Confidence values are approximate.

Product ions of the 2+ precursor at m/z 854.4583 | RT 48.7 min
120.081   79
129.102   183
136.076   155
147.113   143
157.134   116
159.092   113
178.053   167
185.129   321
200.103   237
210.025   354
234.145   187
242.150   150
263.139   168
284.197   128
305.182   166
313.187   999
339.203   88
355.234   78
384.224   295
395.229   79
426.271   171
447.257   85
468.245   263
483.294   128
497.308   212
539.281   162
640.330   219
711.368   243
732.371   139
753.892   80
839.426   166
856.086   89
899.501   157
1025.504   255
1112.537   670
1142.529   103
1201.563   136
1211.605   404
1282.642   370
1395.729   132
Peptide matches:
1. IAQLAVSWQATAYASK	0.99
Modified residues: none
Formula: C78H122N20O23
Mass error: +1.7 ppm
Share of listed intensity explained: 77%
Bond coverage: 14 of 15
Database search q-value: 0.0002
Observed mass: 1706.902 Da
Order not shown by the fragments: I1-A2
Ion assignments:
- y1-H2O, 129.102
- imm(Y), 136.076
- y1, 147.113
- a2, 157.134
- imm(W), 159.092
- b2, 185.129
- internal-AQ, 200.103
- y2, 234.145
- internal-QL, 242.150
- internal-LAV, 284.197
- y3, 305.182
- b3, 313.187
- internal-AQLA, 384.224
- b4, 426.271
- y4, 468.245
- b5, 497.308
- y5, 539.281
- y6, 640.330
- y7, 711.368
- y8, 839.426
- y9, 1025.504
- y10, 1112.537
- y11, 1211.605
- y12, 1282.642
- y13, 1395.729

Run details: The biological source of the sample is Homo sapiens. Single oocytes lysed in RapiGest, reduced with DTT, alkylated with iodoacetamide, digested with trypsin, desalted on StageTips; label-free LC-MS/MS on a Q Exactive HF. The sample: material: oocyte (single cell); time: metaphase II; treatment: in vitro maturation. Protease: trypsin. Instrument: Q Exactive HF, HCD.